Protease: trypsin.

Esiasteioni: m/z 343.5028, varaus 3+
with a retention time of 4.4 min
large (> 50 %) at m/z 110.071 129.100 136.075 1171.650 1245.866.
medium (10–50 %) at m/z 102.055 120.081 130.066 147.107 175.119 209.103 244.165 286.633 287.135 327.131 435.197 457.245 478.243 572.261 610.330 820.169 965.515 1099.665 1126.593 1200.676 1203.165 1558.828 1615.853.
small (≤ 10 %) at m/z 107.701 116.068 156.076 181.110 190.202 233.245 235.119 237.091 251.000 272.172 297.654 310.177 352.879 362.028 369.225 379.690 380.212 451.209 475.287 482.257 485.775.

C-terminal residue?
Lysine, K.

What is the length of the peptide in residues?
Its length is 8 residues.

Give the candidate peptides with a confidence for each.
HAPEHFYK, probability 95%

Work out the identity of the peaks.
310.177 y2+
457.245 y3+
297.654 y4++
209.103 b2+
435.197 b4+
572.261 b5+
286.633 b5++
181.110 a2+
102.055 Imm-E
110.071 Imm-H
120.081 Imm-F
136.075 Imm-Y

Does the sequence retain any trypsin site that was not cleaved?
The peptide contains none.

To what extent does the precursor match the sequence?
The calculated m/z equals 343.5031; accordingly, the error equals -1.0 ppm.